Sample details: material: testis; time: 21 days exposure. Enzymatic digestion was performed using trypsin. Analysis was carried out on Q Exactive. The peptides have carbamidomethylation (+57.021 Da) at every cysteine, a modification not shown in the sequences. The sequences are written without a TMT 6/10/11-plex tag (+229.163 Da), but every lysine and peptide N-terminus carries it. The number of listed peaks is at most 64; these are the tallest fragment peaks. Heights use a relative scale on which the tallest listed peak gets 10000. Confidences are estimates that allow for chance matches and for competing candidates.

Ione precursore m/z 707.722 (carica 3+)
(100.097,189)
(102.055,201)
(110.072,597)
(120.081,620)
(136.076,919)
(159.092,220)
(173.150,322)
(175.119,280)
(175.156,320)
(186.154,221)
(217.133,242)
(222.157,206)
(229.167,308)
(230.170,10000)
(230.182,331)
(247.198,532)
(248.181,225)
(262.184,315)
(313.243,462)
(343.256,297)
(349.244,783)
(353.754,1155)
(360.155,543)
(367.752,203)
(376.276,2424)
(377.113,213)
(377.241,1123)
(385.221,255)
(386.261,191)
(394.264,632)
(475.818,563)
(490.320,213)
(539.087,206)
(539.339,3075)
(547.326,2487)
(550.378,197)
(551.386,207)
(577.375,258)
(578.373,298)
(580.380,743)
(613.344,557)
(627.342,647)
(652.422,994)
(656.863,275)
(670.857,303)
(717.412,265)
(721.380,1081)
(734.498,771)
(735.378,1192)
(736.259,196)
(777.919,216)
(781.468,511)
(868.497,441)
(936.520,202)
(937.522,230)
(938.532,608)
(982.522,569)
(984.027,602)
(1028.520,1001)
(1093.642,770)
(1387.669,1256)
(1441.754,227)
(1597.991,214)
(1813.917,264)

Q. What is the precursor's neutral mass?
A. The m/z less the proton mass (1.00728), all multiplied by 3, is 2120.144 Da.

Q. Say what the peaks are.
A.
376.276 → y1+
539.339 → y2+
652.422 → y3+
781.468 → y4+
868.497 → y5+
1028.520 → y6+
1387.669 → y9+
377.241 → b1+
734.498 → b2+
367.752 → b2++
1093.642 → b5+
547.326 → b5++
627.342 → b6++
670.857 → b7++
735.378 → b8++
349.244 → a1+
360.155 → internal-PFD
377.113 → internal-CSE
717.412 → internal-KPFD
736.259 → internal-PFDCSE
102.055 → Imm-E
120.081 → Imm-F
136.076 → Imm-Y
230.170 → tag ion

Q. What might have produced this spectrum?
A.
1. FKPFDCSEIYK	0.99

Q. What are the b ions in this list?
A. b1, b2, b5, b6, b7 and b8.